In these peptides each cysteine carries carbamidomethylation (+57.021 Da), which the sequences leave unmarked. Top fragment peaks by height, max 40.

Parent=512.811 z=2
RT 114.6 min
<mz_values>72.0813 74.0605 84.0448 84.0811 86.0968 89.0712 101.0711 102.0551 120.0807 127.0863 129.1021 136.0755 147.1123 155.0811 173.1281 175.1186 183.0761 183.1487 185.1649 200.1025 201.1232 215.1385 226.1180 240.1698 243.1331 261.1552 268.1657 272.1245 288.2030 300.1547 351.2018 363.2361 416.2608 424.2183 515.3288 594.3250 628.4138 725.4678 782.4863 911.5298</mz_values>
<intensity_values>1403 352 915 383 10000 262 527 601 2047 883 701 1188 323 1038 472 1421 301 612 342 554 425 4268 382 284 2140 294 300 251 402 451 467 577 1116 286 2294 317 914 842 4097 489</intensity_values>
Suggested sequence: IEGPIVQLR
Match confidence: secure
Mods: none
Monoisotopic mass: 1023.6077 Da
Explained intensity: 77%
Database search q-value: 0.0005
Precursor neutral mass: 1023.607 Da
Peptide ends: one end was not made by the enzyme
Labelled peaks:
mz,ion
72.0813,V immonium
84.0448,E-H2O immonium
86.0968,L/I immonium
101.0711,Q immonium
102.0551,E immonium
127.0863,internal GP-CO
155.0811,internal GP
175.1186,y1
215.1385,a2
243.1331,b2
268.1657,internal GPI
288.2030,y2
300.1547,b3
363.2361,y6(2+)
416.2608,y3
515.3288,y4
628.4138,y5
725.4678,y6
782.4863,y7
911.5298,y8

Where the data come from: Biological source: Phormidium sp. OSCR. Conditions of this sample: material: cell pellet; treatment: 13C-bicarbonate (2% 13C); setting: stirred photobioreactor, 16:8 h light:dark. Cleaved with trypsin. Measured on Q Exactive (HCD).